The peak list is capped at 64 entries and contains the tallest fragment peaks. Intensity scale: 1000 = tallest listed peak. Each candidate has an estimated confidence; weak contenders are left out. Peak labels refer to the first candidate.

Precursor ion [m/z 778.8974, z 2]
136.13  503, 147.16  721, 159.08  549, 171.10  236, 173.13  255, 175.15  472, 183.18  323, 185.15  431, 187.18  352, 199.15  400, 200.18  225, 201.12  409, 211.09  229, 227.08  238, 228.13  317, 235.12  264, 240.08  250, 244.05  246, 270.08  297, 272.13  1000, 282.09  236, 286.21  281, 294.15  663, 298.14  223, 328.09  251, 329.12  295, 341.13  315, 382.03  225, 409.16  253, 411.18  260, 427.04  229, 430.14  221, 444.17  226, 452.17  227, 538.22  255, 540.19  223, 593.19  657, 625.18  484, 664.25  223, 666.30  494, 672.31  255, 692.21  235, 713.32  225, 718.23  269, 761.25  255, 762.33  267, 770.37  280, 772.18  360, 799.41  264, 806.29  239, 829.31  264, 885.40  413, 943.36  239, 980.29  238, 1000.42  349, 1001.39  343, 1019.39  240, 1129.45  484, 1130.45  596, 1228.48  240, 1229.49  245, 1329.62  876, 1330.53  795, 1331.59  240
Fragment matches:
147.16 y1
211.09 b2-NH3
228.13 b2
294.15 y2
329.12 b3
409.16 y3
411.18 b4-NH3
538.22 y4
540.19 b5-NH3
625.18 y5
672.31 b6
772.18 y6
885.40 y7
1000.42 y8
1019.39 b9
1129.45 y9
1228.48 y10
1329.62 y11
1330.53 y11 M+1
Candidates, best first:
  KVTVEDLFSEDFK | secure, 99%
Elemental formula: C71H109N15O24
Monoisotopic mass: 1555.7770 Da
Mass error: +2.1 ppm
Matched intensity: 35%
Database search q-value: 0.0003
From protein: A-type potassium channel modulatory protein DPP6 (DPP6, P42658)
Protein positions: 130-142
Protein's organism: Homo sapiens
Measured neutral mass: 1555.780 Da
Residues the ladder does not order: K1-V2

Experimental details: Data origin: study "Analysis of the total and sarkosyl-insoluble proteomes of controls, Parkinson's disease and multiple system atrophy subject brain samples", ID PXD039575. Sample source (organism): Homo sapiens. Conditions of this sample: material: post-mortem brain tissue. Proteins were proteolysed with trypsin. Instrument: Orbitrap Fusion Lumos, HCD. Fragments were measured at unit resolution, so match them within 0.5 m/z.